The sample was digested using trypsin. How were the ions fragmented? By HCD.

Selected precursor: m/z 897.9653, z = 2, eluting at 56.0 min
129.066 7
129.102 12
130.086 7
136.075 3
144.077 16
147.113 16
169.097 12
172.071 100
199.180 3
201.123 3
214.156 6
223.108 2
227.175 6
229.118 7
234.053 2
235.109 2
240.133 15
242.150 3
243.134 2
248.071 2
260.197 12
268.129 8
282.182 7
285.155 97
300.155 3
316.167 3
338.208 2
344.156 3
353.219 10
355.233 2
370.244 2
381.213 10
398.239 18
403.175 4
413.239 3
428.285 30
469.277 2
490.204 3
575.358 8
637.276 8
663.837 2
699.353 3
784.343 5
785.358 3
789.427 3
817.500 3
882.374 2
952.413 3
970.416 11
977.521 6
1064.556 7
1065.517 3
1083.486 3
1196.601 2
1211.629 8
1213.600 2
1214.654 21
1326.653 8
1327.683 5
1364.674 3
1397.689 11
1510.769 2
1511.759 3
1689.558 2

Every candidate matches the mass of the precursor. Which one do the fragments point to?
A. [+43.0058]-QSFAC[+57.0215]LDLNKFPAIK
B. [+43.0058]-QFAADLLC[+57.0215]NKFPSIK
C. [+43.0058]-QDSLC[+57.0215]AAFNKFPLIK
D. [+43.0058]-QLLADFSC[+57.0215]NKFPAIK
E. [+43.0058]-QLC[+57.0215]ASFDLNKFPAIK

[+43.0058]-QLLADFSC[+57.0215]NKFPAIK, candidate D.

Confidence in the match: near certain
Fragment ions: 129.102: y1-H2O+ | 130.086: y1-NH3+ | 144.077: a1+ | 147.113: y1+ | 169.097: int. PA | 172.071: b1+ | 199.180: int. LL-CO | 227.175: int. LL | 235.109: int. FS | 248.071: int. SC[+57.0215] | 260.197: y2+ | 268.129: b2-NH3+ | 282.182: int. PAI | 285.155: b2+ | 300.155: int. LAD | 316.167: int. FPA | 370.244: a3+ | 381.213: b3-NH3+ | 398.239: b3+ | 403.175: int. C[+57.0215]NK | 413.239: int. LLAD | 428.285: y4+ | 469.277: b4+ | 490.204: int. SC[+57.0215]NK | 575.358: y5+ | 663.837: y11++ | 699.353: y12++ | 817.500: y7+ | 977.521: y8+ | 1064.556: y9+ | 1211.629: y10+ | 1326.653: y11+ | 1397.689: y12+ | 1510.769: y13+